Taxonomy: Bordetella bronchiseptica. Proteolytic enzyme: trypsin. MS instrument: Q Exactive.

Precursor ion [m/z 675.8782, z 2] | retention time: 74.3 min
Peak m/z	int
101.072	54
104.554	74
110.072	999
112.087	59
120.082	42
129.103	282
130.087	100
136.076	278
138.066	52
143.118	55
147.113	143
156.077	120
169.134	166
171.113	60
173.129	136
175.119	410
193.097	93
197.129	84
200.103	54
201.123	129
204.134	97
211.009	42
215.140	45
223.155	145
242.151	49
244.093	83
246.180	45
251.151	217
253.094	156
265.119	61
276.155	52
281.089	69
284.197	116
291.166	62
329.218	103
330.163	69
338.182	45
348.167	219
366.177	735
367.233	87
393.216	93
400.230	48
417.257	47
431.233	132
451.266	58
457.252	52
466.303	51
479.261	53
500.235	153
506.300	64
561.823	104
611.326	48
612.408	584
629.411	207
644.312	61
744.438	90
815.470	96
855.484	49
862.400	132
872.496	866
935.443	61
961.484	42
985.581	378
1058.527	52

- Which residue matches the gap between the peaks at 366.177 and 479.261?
  A residue mass of 113.084, that of leucine or isoleucine (L/I), matches the observed gap of 113.084.

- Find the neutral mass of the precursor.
  Subtract 1.00728 from the m/z and multiply the result by 2: 1349.742 Da.

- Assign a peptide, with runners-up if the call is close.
  - LDHLGADVINKR | 0.99

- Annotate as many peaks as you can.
  110.072 H immonium, 112.087 R-NH3 immonium, 143.118 internal LG-CO, 171.113 internal LG, 175.119 y1, 201.123 a2, 223.155 internal HL-CO, 242.151 internal LGA, 244.093 internal GAD, 251.151 internal HL, 253.094 internal DH, 338.182 a3, 348.167 b3-H2O, 366.177 b3, 400.230 y3-NH3, 417.257 y3, 451.266 a4, 479.261 b4, 561.823 y10^2, 629.411 y5, 744.438 y6, 815.470 y7, 872.496 y8, 985.581 y9

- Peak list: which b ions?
  b3 and b4.

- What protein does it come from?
  Succinate dehydrogenase flavoprotein subunit (sdhA, A0ABR4RIV5), residues 319 to 330.

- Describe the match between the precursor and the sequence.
  Theory gives m/z 675.8781; the error is then +0.2 ppm.

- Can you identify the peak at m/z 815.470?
  Ion y7 is the peak at m/z 815.470: the last 7 residues (ADVINKR), charge 1+.